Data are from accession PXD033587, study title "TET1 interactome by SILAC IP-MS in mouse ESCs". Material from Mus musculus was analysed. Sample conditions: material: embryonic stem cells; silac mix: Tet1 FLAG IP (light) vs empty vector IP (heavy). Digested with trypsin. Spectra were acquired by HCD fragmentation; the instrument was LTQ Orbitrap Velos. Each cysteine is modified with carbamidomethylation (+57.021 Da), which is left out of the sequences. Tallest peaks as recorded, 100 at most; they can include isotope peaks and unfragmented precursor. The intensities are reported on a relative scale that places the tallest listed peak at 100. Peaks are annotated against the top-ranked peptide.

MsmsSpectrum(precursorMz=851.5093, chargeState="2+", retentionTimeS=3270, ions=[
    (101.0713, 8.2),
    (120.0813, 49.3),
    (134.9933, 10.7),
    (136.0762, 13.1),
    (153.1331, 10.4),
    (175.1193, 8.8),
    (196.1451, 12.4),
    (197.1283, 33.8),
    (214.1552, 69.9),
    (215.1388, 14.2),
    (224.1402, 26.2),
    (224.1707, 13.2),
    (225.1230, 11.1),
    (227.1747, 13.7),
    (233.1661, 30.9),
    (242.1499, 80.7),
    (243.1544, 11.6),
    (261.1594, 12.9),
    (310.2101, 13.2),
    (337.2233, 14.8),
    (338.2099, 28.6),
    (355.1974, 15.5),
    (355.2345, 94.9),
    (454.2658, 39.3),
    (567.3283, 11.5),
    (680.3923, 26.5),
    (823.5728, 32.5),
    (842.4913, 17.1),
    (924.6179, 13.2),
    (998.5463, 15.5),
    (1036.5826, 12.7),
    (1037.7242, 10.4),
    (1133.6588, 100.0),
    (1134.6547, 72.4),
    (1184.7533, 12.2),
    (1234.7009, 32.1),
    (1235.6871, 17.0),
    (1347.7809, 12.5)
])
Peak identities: 153.1331 y(1) +K[Label:13C(6)], 224.1707 y(2) +A, 680.3923 y(6), 1133.6588 y(11), 567.3283 y(11) 2+, 1234.7009 y(12) +T, 1347.7809 y(13) +L, 242.1499 b(2) +QL, 355.2345 b(3) +L, 224.1402 b(2)-H2O, 225.1230 b(2)-NH3, 337.2233 b(3)-H2O, 338.2099 b(3)-NH3, 101.0713 a(1), 214.1552 a(2), 197.1283 LT-H2O internal, 215.1388 LT internal, 227.1747 LL internal, 355.1974 PSAV internal, 454.2658 PSAVV internal, 243.1544 b(2) M+1, 1134.6547 y(11) M+1
Top hit: QLLLTPSAVVIVEDAK[Label:13C(6)] [secure, 99%]
PTMs: a heavy SILAC label on K16
Elemental formula: C71[13C]6H134N18O24
Calculated mass: 1701.0020 Da
Mass error: +1.2 ppm
Bond coverage: 7 of 15
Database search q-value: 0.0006
Organism: Mus musculus
Residues whose order the peaks leave open: Q1-L2, P6-V10, I11-D14